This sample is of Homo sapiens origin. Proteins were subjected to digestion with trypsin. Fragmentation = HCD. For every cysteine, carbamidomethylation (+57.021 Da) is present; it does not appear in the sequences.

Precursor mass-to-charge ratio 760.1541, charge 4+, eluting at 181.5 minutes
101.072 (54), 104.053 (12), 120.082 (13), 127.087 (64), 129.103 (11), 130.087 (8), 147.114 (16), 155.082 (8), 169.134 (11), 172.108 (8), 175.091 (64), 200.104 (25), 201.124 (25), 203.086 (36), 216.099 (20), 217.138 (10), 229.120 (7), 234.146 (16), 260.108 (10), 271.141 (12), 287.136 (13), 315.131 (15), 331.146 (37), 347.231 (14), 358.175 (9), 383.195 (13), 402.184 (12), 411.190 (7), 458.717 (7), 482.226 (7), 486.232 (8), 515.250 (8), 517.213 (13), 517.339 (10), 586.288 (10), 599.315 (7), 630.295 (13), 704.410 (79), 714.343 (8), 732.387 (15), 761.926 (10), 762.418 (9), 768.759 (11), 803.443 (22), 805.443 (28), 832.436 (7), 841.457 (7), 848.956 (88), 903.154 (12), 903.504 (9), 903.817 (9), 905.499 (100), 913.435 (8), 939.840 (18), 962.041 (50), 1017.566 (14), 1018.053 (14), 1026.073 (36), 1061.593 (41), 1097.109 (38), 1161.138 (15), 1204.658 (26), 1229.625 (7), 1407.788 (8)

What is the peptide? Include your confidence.
AMQADISQAAQILSSDPSRTHQALGILSK (confidence 0.99)

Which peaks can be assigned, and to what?
immonium Q	101.07
immonium M	104.05
y1-H2O	129.10
y1-NH3	130.09
y1	147.11
QA-CO internal	172.11
a2	175.09
QA internal	200.10
IS internal	201.12
b2	203.09
SQ internal	216.10
DI internal	229.12
y2	234.15
MQ internal	260.11
QAA internal	271.14
SQA internal	287.14
QAD internal	315.13
b3	331.15
y3	347.23
SQAA internal	358.18
b4	402.18
b5	517.21
y5	517.34
b6	630.30
y13++	704.41
y14++	761.93
y23+++	803.44
y15++	805.44
y16++	848.96
y26+++	903.15
y17++	905.50
y18++	962.04
y19-NH3++	1017.57
y19++	1026.07
y20++	1061.59
y21++	1097.11
y22++	1161.14
y23++	1204.66

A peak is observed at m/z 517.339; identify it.
m/z 517.339 is y5: the last 5 residues (GILSK), charge 1+.

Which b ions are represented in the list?
b2, b3, b4, b5 and b6.

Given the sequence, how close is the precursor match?
The calculated m/z comes out at 760.1488, for an error of +6.9 ppm.